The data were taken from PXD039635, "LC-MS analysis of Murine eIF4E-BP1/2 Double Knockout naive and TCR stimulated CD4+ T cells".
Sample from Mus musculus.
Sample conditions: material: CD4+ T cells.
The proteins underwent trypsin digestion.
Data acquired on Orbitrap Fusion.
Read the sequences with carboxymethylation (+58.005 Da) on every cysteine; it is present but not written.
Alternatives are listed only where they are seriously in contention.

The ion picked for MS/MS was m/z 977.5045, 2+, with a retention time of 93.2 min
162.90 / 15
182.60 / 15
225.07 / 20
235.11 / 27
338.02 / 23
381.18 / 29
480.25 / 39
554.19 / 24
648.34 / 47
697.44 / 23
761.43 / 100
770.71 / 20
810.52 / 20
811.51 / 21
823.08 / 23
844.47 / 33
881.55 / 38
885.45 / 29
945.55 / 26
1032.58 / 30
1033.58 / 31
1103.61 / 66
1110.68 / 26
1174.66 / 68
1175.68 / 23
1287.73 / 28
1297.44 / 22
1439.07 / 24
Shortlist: {"YAICSALAASALPALVM[+15.9949]SK": 0.99}
Mods: oxidation on M17 | Formula: C86H144N20O27S2 | Precursor error: -0.3 ppm | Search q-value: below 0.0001 | Protein match: Large ribosomal subunit protein uL4 (Rpl4, Q9D8E6) | Taxon: Mus musculus | Measured neutral mass: 1952.994 Da | Residues whose order the peaks leave open: Y1-A2, I3-A6, A11-L12, P13-L15, M17-K19
Annotation:
235.11	b2
381.18	y3
480.25	y4
761.43	y7
881.55	y9-CH4SO
945.55	y9
1032.58	y10
1033.58	y10 isotope
1103.61	y11
1174.66	y12
1287.73	y13